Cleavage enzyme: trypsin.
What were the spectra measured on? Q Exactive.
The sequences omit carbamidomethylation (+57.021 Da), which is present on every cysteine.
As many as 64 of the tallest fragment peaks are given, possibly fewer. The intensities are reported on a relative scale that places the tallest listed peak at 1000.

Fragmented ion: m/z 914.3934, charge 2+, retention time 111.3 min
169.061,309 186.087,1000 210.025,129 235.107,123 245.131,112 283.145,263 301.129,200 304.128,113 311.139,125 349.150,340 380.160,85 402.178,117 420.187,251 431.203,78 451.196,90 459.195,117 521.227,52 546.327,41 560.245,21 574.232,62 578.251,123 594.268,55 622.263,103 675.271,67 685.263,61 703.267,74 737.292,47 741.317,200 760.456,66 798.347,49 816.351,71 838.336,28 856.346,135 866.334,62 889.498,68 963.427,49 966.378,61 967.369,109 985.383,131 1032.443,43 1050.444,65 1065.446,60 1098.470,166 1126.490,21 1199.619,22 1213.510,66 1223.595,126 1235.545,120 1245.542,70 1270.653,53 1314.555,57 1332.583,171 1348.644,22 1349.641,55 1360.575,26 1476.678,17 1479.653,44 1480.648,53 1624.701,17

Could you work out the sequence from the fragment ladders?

Precursor: m/z 914.3934; charge: 2+; neutral mass: 1826.772 Da.

The y series goes from the C-terminus, and its starting value is water plus a proton (19.018):
y? 420.187: +401.169 = a gap (residues unknown)
y? 521.227: +101.040 = T
y? 578.251: +57.024 = G
y? 741.317: +163.066 = Y
y? 856.346: +115.029 = D
y? 985.383: +129.037 = E
y? 1098.470: +113.087 = L/I
y? 1245.542: +147.072 = F
y? 1332.583: +87.041 = S
y? 1479.653: +147.070 = F
Step from the final y ion to the whole peptide (MH+): 348.13 = a gap (residues unknown)

b series | from N-terminus | start H+ (1.007):
b2 186.087: +185.080 = possibly A + N, or G + Q
b3 349.150: +163.063 = Y

Putting the steps together: [185.080]YFSFLEDYGT[401.169]. This is not a full sequence. Any L could be I.

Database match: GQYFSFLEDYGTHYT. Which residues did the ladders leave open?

GQ accounts for the 185.080 gap (calc. 185.080).
HYT accounts for the 401.169 gap (calc. 401.170).
The whole peptide comes to 1826.779 Da, against 1826.772 measured.

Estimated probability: 99%
Ion assignments:
m/z 169.06: b2-NH3
m/z 186.09: b2
m/z 235.11: int FS
m/z 283.15: int YF-CO
m/z 301.13: int HY
m/z 311.14: int YF
m/z 349.15: b3
m/z 402.18: y3-H2O
m/z 420.19: y3
m/z 459.20: int YGTH
m/z 521.23: y4
m/z 560.25: y5-H2O
m/z 578.25: y5
m/z 741.32: y6
m/z 838.34: y7-H2O
m/z 856.35: y7
m/z 967.37: y8-H2O
m/z 985.38: y8
m/z 1098.47: y9
m/z 1245.54: y10
m/z 1314.56: y11-H2O
m/z 1332.58: y11
m/z 1479.65: y12
m/z 1480.65: y12 isotope
m/z 1624.70: y13-H2O